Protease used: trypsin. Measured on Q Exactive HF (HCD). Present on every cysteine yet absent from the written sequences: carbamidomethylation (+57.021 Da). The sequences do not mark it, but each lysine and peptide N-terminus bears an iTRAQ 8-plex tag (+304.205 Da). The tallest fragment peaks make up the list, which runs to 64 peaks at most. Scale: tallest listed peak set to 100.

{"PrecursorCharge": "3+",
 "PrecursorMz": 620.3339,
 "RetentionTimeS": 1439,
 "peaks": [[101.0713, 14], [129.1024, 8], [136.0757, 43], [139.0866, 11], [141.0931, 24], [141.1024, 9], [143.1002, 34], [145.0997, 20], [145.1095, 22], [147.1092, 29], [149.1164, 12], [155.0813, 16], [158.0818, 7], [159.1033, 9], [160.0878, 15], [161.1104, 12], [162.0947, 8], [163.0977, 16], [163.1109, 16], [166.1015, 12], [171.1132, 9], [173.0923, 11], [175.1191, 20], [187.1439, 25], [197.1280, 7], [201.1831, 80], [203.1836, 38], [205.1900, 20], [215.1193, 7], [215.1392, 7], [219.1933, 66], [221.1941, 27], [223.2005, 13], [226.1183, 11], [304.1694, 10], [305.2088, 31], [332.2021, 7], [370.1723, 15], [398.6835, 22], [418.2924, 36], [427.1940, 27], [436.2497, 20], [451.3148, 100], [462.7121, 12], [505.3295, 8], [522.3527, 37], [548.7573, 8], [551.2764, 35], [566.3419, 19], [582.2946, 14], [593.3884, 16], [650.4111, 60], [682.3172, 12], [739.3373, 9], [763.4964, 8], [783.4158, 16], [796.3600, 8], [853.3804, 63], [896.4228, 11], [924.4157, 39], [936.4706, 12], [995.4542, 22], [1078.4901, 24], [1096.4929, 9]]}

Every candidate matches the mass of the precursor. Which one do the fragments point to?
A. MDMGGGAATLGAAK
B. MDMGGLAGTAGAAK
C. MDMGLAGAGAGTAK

Option A.

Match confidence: 0.99
Matched peaks: 305.21 intact tag; 436.25 b1; 451.31 y1; 505.33 y2-NH3; 522.35 y2; 551.28 b2; 593.39 y3; 650.41 y4; 682.32 b3; 739.34 b4; 763.50 y5; 796.36 b5; 853.38 b6; 896.42 a7; 924.42 b7; 995.45 b8; 1078.49 b9-H2O; 1096.49 b9